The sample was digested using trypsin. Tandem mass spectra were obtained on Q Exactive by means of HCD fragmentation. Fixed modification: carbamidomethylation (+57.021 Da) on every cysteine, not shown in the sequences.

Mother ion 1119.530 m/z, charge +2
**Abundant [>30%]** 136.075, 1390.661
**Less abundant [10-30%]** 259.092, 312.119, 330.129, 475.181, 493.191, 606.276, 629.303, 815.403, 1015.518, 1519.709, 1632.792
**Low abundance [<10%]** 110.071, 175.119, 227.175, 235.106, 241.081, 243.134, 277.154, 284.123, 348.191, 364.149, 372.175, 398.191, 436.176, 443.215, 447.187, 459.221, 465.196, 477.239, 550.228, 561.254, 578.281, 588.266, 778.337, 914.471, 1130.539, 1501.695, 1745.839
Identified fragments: y(1) at 175.119; y(5) at 629.303; y(7) at 815.403; y(8) at 914.471; y(9) at 1015.518; y(10) at 1130.539; y(12) at 1390.661; y(13) at 1519.709; y(14) at 1632.792; b(2) at 259.092; b(3) at 330.129; b(4) at 493.191; b(5) at 606.276; y(13)-H2O at 1501.695; b(2)-H2O at 241.081; b(3)-H2O at 312.119; b(4)-H2O at 475.181; b(5)-H2O at 588.266; a(4) at 465.196; a(5) at 578.281; int. LL at 227.175; int. AY at 235.106; int. LE at 243.134; int. YL at 277.154; int. AYL at 348.191; int. EAY at 364.149; imm(Y) at 136.075
Suggested sequence: EEAYLLEPYDTVSVSGFYR (confident, 99%)
PTMs: none
Formula: C103H148N22O34
Monoisotopic mass: 2237.0528 Da
Bond coverage: 12 of 18